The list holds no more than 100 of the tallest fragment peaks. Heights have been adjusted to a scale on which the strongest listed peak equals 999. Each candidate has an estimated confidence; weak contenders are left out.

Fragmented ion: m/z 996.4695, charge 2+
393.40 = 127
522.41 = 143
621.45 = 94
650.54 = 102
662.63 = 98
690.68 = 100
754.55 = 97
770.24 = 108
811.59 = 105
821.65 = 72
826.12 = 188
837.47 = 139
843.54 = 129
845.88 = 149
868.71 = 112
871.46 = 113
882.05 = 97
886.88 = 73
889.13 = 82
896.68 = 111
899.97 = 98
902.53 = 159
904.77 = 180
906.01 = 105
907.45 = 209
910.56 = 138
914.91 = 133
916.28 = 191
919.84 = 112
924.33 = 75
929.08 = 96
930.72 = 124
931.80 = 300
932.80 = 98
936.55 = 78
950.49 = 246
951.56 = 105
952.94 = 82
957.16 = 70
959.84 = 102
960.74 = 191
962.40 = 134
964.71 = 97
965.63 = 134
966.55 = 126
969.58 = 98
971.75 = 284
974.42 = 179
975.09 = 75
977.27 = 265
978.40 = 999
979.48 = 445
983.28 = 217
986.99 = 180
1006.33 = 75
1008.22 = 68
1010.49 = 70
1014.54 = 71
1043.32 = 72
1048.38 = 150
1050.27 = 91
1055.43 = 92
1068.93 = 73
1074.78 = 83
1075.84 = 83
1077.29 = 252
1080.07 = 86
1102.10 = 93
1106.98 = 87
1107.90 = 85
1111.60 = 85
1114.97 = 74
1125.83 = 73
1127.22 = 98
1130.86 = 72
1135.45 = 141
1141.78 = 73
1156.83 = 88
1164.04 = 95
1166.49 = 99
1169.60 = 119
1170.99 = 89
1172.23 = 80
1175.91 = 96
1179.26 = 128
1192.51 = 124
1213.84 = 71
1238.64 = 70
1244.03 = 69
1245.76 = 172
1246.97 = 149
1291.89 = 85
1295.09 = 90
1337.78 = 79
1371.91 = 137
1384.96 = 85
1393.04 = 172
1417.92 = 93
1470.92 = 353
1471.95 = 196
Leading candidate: [Acetyl]-MEALLM[Oxidation]DFSQFVEFAR [fair] / [Acetyl]-M[Oxidation]EALLMDFSQFVEFAR [speculative]
Ions assigned (best match): y3 at 393.40, y4 at 522.41, y5 at 621.45, y7 at 896.68, y8-H2O at 965.63, y9 at 1130.86, y10 at 1245.76, b11 at 1371.91, b12 at 1470.92, b12 13C at 1471.95

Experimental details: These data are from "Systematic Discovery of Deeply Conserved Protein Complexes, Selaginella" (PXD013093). Taxonomy: Selaginella moellendorffii. The sample: run type: fraction series; material: green tissue; extract: native protein extract, size exclusion chromatography; fraction: SEC fraction 20. Digestion enzyme: trypsin. Mass spectrometer: Orbitrap Fusion Lumos. MS2 resolution: low (0.5 m/z tolerance).